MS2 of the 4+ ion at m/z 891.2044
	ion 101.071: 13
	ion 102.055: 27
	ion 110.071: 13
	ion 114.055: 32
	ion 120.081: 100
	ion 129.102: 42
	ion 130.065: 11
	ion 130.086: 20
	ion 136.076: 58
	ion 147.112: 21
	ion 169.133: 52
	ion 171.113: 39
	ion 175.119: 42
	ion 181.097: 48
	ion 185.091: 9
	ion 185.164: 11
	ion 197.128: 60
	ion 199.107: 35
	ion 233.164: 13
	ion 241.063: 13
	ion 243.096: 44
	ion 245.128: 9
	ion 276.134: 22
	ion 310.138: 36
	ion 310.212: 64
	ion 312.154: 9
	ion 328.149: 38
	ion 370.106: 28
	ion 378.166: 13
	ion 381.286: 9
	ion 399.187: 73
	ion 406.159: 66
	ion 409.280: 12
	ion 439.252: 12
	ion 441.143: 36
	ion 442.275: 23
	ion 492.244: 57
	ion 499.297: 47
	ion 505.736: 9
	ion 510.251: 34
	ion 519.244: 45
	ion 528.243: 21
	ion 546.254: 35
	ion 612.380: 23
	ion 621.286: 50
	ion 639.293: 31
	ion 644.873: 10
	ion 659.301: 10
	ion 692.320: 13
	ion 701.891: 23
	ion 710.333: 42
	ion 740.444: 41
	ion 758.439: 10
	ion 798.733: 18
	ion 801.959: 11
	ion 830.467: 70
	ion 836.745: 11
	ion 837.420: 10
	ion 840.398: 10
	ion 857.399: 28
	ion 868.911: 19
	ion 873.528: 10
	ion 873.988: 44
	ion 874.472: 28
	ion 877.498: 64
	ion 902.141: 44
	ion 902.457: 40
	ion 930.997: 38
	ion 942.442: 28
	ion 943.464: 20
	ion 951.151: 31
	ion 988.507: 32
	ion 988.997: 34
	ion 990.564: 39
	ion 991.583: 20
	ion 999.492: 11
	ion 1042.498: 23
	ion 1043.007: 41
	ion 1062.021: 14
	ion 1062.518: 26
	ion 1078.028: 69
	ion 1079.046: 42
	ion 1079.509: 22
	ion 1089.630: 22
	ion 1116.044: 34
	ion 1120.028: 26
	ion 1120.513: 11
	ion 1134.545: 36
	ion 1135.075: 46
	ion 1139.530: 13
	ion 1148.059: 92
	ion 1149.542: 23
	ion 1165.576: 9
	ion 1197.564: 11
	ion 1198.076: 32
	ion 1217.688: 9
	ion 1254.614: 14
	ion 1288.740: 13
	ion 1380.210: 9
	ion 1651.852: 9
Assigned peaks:
- 175.119: y1
- 442.275: y4
- 499.297: y5
- 612.380: y6
- 740.444: y7
- 877.498: y8
- 439.252: y8²⁺
- 1217.688: y11
- 1288.740: y12
- 644.873: y12²⁺
- 701.891: y13²⁺
- 758.439: y14²⁺
- 801.959: y15²⁺
- 830.467: y16²⁺
- 873.988: y17²⁺
- 930.997: y18²⁺
- 988.507: y19²⁺
- 312.154: b3-H2O
- 510.251: b5-H2O
- 639.293: b6-H2O
- 710.333: b7-H2O
- 857.399: b8-H2O
- 102.055: a1
- 310.138: int PTE-H2O
- 310.212: int PVL
- 328.149: int PTE
- 399.187: int PTEA
- 409.280: int PVLV
- 546.254: int PTEAF
- 101.071: Imm-Q
- 110.071: Imm-H
- 120.081: Imm-F
Leading candidate: Q[+0.9840]LSPTEAFPVLVGDMDNSGSLNAQVIHQLGPGLR
Probability: 85%
Competing matches: none found
Precursor mass error: -1.4 ppm; Share of listed intensity explained: 36%; Protein match: Mitochondrial import receptor subunit TOM40 homolog (TOMM40, O96008); Protein positions: 140-173; Neutral mass: 3560.788 Da; Order taken from the database: Q1-M15, Q24-I26, P31-L33

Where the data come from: Sample from Homo sapiens. The sample: strain: primary erythroid progenitor (CFU-E) cells; material: whole cell lysate; clinical group: healthy donor; treatment: unstimulated, growth factor deprived; method: label-free LC-MS/MS, Q Exactive. Digestion: trypsin. The technique used to fragment the peptides was HCD.